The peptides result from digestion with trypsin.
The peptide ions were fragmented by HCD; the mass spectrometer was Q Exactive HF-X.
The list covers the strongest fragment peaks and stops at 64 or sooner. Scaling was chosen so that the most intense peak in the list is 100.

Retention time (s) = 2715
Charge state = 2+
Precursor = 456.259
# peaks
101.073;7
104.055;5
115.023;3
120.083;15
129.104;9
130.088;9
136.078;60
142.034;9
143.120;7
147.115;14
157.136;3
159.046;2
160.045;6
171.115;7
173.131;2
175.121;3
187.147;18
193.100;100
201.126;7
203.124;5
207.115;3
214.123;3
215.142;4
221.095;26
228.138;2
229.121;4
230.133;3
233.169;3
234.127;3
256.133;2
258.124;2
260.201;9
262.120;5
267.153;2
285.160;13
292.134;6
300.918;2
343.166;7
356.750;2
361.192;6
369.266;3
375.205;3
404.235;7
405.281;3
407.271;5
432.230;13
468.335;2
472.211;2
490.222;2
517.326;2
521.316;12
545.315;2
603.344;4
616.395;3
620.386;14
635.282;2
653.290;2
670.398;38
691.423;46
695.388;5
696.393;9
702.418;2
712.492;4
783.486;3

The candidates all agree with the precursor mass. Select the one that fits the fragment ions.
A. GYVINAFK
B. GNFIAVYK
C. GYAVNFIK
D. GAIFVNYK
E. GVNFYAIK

Candidate C. b and y ions matched to peaks: 3 for A, 2 for B, 8 for C, 1 for D and 2 for E.

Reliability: 0.99
Fragment assignments:
immonium F 120.083
y1-H2O 129.104
y1-NH3 130.088
immonium Y 136.078
int(AV-CO) 143.120
y1 147.115
int(AV) 171.115
a2 193.100
int(VN) 214.123
b2 221.095
int(NF-CO) 234.127
y2 260.201
int(NF) 262.120
int(AVN) 285.160
b3 292.134
int(VNF) 361.192
y3 407.271
int(AVNF) 432.230
y4 521.316
y5 620.386
y6 691.423